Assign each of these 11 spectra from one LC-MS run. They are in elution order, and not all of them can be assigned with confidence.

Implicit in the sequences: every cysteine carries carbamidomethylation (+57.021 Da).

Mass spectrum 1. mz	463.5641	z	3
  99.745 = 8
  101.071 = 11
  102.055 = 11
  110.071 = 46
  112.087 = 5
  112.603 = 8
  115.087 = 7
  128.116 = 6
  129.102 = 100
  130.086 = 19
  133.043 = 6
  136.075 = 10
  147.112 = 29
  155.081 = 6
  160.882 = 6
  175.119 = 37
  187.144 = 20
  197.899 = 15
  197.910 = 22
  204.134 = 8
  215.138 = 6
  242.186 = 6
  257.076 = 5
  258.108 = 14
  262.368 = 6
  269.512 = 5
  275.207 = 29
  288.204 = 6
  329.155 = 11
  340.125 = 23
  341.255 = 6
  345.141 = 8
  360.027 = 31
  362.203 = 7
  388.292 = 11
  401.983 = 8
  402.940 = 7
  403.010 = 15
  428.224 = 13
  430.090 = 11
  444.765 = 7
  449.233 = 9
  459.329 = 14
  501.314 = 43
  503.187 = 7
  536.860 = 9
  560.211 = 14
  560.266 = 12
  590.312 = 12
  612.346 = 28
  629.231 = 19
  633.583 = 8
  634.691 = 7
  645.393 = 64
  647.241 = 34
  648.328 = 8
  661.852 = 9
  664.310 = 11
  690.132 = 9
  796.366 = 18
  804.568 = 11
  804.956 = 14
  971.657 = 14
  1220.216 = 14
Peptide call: none found
Precursor neutral mass: 1387.670 Da
Part of the spectrum fits: GRDVIAQAQSGTGK, 3+, precursor 463.25. Ions: y1 (147.11), y2 (204.13), b3 (329.16), y4 (362.20), b4 (428.22), y5 (449.23), b6 (612.35), y7 (648.33)

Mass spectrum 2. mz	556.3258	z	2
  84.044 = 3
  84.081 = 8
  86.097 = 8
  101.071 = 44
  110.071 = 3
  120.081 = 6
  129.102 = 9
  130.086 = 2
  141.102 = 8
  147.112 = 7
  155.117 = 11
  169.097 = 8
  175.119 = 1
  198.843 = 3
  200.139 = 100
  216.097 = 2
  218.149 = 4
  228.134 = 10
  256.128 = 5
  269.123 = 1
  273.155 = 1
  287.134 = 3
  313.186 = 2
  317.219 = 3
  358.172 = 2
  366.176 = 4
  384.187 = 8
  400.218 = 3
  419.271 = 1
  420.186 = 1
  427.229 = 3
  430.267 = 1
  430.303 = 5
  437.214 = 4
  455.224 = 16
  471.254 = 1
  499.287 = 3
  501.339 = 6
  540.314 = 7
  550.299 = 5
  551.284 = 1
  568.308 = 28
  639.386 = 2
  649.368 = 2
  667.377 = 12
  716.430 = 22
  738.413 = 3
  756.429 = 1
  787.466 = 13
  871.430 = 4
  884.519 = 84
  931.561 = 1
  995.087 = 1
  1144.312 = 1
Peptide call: no peptide assigned
Precursor neutral mass: 1110.637 Da

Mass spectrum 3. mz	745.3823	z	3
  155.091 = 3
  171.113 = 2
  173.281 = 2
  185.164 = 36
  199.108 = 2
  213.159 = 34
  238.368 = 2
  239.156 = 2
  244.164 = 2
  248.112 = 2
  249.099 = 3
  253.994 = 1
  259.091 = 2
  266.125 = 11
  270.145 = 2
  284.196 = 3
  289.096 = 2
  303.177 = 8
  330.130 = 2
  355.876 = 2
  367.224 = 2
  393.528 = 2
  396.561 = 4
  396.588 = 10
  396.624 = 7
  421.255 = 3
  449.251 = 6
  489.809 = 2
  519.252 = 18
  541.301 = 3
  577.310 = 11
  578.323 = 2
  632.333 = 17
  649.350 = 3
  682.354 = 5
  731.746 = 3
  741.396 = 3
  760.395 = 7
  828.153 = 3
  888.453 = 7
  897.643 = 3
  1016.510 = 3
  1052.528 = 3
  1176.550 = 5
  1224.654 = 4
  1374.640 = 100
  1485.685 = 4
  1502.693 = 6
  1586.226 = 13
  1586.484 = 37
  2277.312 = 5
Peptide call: VLAPTIHQPTCQQQLSEAGR [99%]
Error: -1.0 ppm; Bonds covered: 11 of 19; Precursor neutral mass: 2233.125 Da
Marked peaks: y3 (303.18), y5 (519.25), y6 (632.33), y7 (760.40), y8 (888.45), y9 (1016.51), y10 (1176.55), y12 (1374.64), y13 (1502.69), b2 (213.16), b3 (284.20), y13-NH3 (1485.69), a2 (185.16), int PT-CO (171.11), int PT (199.11), int HQ (266.13), int APT (270.15), int CQ (289.10), int PTIH (449.25), int PTIHQ (577.31)

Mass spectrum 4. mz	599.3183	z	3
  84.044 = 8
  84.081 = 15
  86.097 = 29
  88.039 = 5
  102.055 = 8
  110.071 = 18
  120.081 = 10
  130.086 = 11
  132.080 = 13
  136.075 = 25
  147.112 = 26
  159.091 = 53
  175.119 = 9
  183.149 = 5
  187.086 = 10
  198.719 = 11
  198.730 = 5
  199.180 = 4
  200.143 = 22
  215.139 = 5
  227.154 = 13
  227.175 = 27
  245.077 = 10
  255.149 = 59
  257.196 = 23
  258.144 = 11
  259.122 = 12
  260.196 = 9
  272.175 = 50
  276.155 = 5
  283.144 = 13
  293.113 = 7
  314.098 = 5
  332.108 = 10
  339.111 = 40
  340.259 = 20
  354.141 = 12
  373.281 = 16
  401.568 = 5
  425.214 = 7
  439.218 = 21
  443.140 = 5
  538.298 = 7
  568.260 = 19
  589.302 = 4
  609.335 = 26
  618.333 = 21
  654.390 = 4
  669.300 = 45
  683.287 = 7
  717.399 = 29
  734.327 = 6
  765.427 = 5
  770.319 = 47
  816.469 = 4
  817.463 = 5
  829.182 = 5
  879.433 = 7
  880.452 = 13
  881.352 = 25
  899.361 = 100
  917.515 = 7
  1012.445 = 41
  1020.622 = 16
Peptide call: TDHPFAPITVVSNNRK [90%]
Error: -2.6 ppm; Bonds covered: 7 of 15; Precursor neutral mass: 1794.933 Da
Marked peaks: y1 (147.11), y5 (618.33), y6 (717.40), y7 (816.47), y8 (917.52), b3 (354.14), b6 (669.30), b8 (879.43), y1-NH3 (130.09), imm(K-NH3) (84.08), imm(L/I) (86.10), imm(D) (88.04), imm(H) (110.07), imm(F) (120.08)
Looks chimeric with: WLESDEYEK, 2+, precursor 599.77. Ions: y2 (276.16), y3 (439.22), y4 (568.26), y5 (683.29), y6 (770.32), y7 (899.36), y8 (1012.45)

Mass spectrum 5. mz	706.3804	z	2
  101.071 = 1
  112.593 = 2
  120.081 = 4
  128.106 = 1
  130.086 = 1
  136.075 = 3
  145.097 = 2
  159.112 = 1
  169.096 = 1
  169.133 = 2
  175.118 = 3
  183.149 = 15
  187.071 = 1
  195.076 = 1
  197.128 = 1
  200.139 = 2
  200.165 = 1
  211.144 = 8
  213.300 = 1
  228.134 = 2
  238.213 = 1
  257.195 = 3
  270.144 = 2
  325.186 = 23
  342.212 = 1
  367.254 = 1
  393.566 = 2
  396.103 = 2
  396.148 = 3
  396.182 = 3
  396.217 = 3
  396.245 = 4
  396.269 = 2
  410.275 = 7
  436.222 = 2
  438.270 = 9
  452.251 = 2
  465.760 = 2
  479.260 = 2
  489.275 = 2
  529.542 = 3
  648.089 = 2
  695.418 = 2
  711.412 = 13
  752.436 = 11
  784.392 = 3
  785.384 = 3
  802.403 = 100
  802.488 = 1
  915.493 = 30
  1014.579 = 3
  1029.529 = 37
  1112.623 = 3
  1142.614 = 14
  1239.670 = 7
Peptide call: TAPINIPSENLSR [99%]
Error: -0.3 ppm; Bonds covered: 7 of 12; Precursor neutral mass: 1410.746 Da
Marked peaks: y1 (175.12), y4 (489.28), y7 (802.40), y8 (915.49), y9 (1029.53), y10 (1142.61), y11 (1239.67), b3 (270.14), y7-H2O (784.39), y7-NH3 (785.38), b5-H2O (479.26), a2 (145.10), int AP (169.10), int PI-CO (183.15), int IN-CO (200.14), int PI (211.14), int IN (228.13), int PIN (325.19), int PINI (438.27)

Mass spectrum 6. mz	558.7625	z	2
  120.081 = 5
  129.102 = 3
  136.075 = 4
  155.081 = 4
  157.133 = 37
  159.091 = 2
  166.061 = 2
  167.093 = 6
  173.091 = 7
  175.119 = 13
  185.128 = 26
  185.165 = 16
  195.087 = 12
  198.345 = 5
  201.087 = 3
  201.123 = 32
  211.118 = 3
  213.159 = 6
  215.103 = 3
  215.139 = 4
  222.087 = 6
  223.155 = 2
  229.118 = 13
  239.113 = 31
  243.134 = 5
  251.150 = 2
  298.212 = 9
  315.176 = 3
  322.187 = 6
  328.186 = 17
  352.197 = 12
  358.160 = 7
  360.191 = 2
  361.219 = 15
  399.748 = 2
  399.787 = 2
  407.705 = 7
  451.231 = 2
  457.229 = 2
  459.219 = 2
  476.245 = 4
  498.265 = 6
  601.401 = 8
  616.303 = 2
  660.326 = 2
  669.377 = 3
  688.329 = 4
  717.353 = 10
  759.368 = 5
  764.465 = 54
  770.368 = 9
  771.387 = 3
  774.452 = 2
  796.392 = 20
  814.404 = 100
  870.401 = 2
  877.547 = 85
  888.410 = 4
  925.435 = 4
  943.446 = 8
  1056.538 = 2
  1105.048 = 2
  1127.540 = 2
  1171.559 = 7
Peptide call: DLENFYSTK [90%]
Error: -2.7 ppm; Bonds covered: 2 of 8; Precursor neutral mass: 1115.510 Da
Marked peaks: y6 (759.37), y7 (888.41), b2 (229.12), b3 (358.16), y1-H2O (129.10), y7-H2O (870.40), a2 (201.12), imm(F) (120.08), imm(Y) (136.08)

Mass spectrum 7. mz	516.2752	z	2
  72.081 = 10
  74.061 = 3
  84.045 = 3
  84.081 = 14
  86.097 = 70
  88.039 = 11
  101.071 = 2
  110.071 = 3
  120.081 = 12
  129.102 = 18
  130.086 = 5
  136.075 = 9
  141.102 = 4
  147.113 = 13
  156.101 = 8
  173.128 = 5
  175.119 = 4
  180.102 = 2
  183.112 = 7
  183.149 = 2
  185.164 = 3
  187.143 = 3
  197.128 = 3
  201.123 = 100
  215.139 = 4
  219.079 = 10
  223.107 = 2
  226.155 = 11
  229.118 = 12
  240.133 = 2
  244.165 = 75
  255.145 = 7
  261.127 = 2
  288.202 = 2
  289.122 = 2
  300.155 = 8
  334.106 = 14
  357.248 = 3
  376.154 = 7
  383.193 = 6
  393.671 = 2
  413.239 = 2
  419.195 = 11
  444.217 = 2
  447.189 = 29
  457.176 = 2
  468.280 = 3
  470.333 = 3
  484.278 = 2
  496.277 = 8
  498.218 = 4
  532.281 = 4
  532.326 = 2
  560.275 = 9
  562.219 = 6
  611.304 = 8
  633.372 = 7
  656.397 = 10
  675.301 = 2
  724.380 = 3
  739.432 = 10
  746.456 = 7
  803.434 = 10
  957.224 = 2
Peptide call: DIM[Oxidation]ADLIPK [99%]
Error: -1.0 ppm; Bonds covered: 7 of 8; Precursor neutral mass: 1030.536 Da
Marked peaks: y1 (147.11), y2 (244.17), y3 (357.25), y4 (470.33), y6 (656.40), y7 (803.43), b2 (229.12), b3 (376.15), b4 (447.19), b5 (562.22), b6 (675.30), y1-H2O (129.10), y1-NH3 (130.09), y2-H2O (226.16), y7-CH4SO (739.43), b4-CH4SO (383.19), b5-CH4SO (498.22), b6-CH4SO (611.30), a1 (88.04), a2 (201.12), a4 (419.20), parent-CH4SO^2 (484.28), int M[Oxidation]A (219.08), int IM[Oxidation] (261.13), int ADL (300.16), int M[Oxidation]AD (334.11), int ADLI (413.24), imm(K-NH3) (84.08), imm(L/I) (86.10)

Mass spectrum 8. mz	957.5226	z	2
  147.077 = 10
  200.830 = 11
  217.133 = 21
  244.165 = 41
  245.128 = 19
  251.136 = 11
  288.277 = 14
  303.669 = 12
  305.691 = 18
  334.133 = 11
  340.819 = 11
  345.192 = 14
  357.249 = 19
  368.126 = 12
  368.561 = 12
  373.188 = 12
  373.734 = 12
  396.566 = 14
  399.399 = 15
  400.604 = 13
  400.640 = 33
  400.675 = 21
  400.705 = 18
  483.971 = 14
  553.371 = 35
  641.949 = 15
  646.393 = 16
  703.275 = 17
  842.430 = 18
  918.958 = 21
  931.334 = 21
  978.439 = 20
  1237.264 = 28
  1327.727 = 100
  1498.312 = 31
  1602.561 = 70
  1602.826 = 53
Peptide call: not identified
Precursor neutral mass: 1913.031 Da

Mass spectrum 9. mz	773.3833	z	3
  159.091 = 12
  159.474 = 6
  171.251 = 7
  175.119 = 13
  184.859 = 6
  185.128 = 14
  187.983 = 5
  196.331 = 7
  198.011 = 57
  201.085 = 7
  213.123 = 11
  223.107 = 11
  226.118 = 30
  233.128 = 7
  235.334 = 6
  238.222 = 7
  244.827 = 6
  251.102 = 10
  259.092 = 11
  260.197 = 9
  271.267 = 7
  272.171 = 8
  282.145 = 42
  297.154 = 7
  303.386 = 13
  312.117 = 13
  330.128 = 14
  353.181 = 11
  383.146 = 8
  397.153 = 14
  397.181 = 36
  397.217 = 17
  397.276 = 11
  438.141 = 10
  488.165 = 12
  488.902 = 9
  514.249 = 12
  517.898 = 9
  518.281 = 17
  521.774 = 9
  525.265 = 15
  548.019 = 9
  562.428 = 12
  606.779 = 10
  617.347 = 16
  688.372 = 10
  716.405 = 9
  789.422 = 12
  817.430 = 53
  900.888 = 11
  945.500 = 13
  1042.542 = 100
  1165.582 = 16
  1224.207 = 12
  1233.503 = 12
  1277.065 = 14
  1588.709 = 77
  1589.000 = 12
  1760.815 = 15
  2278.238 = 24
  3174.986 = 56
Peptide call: AIEEAISYLDGNPQAEVEELK [90%]
Error: -1.9 ppm; Bonds covered: 7 of 20; Precursor neutral mass: 2317.128 Da
Marked peaks: y2 (260.20), y4 (518.28), y5 (617.35), y7 (817.43), y9 (1042.54), y9^2 (521.77), b2 (185.13), b5 (514.25), int PQA (297.15), int EEA-H2O (312.12), int EEA (330.13), int GNPQ (397.18), int PQAEV (525.27)

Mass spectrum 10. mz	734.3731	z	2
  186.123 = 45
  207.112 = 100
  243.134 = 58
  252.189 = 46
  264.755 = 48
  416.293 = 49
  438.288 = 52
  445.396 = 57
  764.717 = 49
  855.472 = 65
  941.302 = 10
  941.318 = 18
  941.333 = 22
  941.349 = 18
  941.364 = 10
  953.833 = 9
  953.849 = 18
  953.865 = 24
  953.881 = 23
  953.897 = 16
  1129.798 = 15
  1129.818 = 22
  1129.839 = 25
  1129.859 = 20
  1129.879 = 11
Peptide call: unknown
Precursor neutral mass: 1466.732 Da

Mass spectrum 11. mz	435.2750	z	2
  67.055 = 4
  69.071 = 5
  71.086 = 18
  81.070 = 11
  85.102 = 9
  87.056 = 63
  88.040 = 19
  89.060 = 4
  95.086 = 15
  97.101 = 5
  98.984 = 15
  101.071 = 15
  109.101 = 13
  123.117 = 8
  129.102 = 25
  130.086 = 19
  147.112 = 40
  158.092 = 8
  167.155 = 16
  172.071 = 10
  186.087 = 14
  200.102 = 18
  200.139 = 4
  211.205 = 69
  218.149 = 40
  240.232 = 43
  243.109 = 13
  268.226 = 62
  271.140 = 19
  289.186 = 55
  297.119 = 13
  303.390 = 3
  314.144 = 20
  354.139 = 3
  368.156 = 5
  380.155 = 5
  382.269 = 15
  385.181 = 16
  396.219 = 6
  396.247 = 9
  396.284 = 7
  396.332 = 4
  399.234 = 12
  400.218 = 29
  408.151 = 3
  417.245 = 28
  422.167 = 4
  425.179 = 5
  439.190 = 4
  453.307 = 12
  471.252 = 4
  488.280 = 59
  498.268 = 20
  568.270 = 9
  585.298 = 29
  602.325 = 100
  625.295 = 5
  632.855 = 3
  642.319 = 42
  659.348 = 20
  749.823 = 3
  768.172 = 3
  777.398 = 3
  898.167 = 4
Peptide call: none found
Precursor neutral mass: 868.535 Da

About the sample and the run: The sample was taken from Schistosoma mansoni. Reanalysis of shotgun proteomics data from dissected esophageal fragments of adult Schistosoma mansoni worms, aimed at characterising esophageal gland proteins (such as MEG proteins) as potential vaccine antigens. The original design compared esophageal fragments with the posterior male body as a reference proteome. Sample conditions: material: esophageal fragment of adult worm; time: adult, 45 days after mouse infection. Cleaved with trypsin. Mass spectrometer used: Q Exactive HF.